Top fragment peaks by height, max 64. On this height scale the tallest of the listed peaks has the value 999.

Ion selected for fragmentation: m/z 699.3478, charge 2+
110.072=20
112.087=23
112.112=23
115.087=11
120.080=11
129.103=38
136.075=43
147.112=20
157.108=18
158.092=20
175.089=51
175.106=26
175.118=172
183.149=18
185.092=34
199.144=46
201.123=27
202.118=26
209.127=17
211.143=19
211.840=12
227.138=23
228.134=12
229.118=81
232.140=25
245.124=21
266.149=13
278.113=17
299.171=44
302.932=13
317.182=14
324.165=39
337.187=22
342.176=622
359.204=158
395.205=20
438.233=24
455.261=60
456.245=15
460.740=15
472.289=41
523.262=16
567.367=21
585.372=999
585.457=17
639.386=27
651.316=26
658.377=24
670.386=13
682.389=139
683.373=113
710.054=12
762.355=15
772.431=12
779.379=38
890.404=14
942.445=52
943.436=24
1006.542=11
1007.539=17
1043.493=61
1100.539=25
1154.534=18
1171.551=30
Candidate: (+26.02)-ISQTYQQQYGR 0.85
Modifications: an acetaldehyde adduct on the N-terminus; Explained intensity: 20%; Bonds covered: 9 of 10; Protein's organism: Homo sapiens; Neutral mass: 1396.681 Da; Order not shown by the fragments: I1-S2
Peak labels:
m/z 112.087: immonium R-NH3
m/z 112.112: a_1
m/z 136.075: immonium Y
m/z 157.108: y_1-H2O
m/z 158.092: y_1-NH3
m/z 175.118: y_1
m/z 199.144: a_2
m/z 209.127: b_2-H2O
m/z 227.138: b_2
m/z 232.140: y_2
m/z 337.187: b_3-H2O
m/z 395.205: y_3
m/z 438.233: b_4-H2O
m/z 456.245: b_4
m/z 523.262: y_4
m/z 651.316: y_5
m/z 762.355: y_6-NH3
m/z 779.379: y_6
m/z 942.445: y_7
m/z 1043.493: y_8
m/z 1154.534: y_9-NH3
m/z 1171.551: y_9

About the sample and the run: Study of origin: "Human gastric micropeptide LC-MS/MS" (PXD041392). Species of origin: Homo sapiens. The sample: extract: 3-10 kDa ultrafiltration fraction. Proteins were digested with trypsin. Fragment spectra were generated by HCD and measured on Orbitrap Fusion Lumos.